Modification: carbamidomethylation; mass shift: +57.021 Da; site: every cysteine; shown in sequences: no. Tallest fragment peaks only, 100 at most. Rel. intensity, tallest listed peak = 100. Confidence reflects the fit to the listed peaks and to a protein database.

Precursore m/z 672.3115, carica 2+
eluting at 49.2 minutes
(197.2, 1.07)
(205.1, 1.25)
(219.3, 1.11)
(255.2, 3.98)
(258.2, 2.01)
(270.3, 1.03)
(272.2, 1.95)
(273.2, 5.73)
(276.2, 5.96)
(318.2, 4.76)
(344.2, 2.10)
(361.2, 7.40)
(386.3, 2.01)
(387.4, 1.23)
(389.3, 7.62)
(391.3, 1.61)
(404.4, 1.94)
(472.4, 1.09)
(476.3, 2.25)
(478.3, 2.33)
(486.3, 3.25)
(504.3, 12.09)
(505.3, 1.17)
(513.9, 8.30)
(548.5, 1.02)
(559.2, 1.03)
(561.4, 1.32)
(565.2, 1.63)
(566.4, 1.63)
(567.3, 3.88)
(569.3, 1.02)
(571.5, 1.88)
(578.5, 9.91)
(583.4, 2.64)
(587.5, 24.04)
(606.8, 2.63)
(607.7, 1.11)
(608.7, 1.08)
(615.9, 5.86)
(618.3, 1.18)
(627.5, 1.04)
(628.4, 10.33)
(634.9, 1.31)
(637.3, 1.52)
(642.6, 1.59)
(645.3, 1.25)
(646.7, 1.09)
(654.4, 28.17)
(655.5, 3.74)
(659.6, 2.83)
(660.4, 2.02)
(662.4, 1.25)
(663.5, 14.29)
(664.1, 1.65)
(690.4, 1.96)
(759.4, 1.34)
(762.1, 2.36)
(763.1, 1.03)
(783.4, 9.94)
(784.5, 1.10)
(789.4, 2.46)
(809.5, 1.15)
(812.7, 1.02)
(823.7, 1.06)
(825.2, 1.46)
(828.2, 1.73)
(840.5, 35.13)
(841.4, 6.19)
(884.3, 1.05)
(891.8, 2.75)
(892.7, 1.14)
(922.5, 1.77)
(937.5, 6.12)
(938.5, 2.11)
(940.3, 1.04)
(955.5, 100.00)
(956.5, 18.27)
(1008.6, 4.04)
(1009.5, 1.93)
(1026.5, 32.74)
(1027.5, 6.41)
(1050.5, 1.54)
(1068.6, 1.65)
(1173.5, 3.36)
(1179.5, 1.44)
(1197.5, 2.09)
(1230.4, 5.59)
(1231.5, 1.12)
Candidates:
1. IGFAN[Deamidated]GESYQEK: high, 99%
Modified residues: deamidation on N5 | Chemical formula: C59H86N14O22 | Intensity explained: 80% | Bond coverage: 10 of 11
Peak labels: y2-H2O at 258.2 | y2 at 276.2 | b3 at 318.2 | a4 at 361.2 | y3-H2O at 386.3 | b4 at 389.3 | a5 at 476.3 | y8++ at 478.3 | b5-H2O at 486.3 | b5 at 504.3 | b5 13C at 505.3 | y9++ at 513.9 | y4 at 567.3 | y10-H2O++ at 578.5 | y10++ at 587.5 | y11-H2O++ at 606.8 | y11++ at 615.9 | y5 at 654.4 | y5 13C at 655.5 | precursor-H2O++ at 663.5 | y6 at 783.4 | y6 13C at 784.5 | y7 at 840.5 | y7 13C at 841.4 | y8-H2O at 937.5 | y8 at 955.5 | y8 13C at 956.5 | y9-H2O at 1008.6 | y9 at 1026.5 | y9 13C at 1027.5 | y10 at 1173.5 | b11 at 1197.5 | y11 at 1230.4 | y11 13C at 1231.5

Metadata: Bacteroids purified from nodules, proteins acetone-precipitated, reduced, alkylated, digested with trypsin/Lys-C, spiked with Hi3 Phos B standard; nanoACQUITY UPLC 100 min gradient, LTQ-Orbitrap. The sample: material: root nodule bacteroids. The digestion used trypsin. Mass spectrometer: LTQ Orbitrap. Fragmentation method: CID. Expect fragment mass errors of up to 0.5 m/z.